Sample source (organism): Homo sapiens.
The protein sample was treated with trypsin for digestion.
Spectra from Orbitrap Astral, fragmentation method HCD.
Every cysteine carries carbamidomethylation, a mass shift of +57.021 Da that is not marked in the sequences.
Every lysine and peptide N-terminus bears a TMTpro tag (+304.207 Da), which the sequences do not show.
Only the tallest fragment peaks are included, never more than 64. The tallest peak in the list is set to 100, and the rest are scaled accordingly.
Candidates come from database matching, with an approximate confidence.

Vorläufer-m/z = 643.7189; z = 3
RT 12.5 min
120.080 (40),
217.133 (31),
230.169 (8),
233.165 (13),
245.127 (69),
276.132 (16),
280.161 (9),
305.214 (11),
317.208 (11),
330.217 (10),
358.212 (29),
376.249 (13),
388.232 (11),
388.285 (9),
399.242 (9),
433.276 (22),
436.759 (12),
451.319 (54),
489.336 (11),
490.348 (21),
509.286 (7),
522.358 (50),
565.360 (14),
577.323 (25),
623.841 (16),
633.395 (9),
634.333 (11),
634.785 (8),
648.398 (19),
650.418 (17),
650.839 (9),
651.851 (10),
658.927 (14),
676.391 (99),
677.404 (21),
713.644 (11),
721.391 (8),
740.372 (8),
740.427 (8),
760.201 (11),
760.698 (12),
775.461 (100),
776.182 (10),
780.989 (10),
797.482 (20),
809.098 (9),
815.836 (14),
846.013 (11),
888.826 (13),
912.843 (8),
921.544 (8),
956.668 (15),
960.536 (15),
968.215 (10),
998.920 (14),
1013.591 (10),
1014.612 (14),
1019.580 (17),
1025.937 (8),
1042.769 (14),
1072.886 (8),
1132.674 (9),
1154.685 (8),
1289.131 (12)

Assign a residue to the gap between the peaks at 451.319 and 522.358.
That is a gap of 71.039, so it matches alanine (A) (residue mass 71.037).

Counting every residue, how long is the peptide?
12 amino acid residues.

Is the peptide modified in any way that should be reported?
No.

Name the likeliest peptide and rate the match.
QSGVVPFIFQAK
Confidence in the match: 99%

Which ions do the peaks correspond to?
120.080 immonium F | 217.133 int. PF-28 | 245.127 int. PF | 276.132 int. FQ | 305.214 cleaved tag | 358.212 int. PFI | 399.242 y4^2+ | 433.276 b1 | 451.319 y1 | 522.358 y2 | 577.323 b3 | 633.395 y3-17 | 648.398 a4 | 650.418 y3 | 676.391 b4 | 740.427 y11-17^2+ | 775.461 b5 | 797.482 y4 | 1019.580 b7 | 1132.674 b8 | 1154.685 y7

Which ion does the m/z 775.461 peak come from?
The identity of the m/z 775.461 peak is b5: the first 5 residues (QSGVV), charge 1+.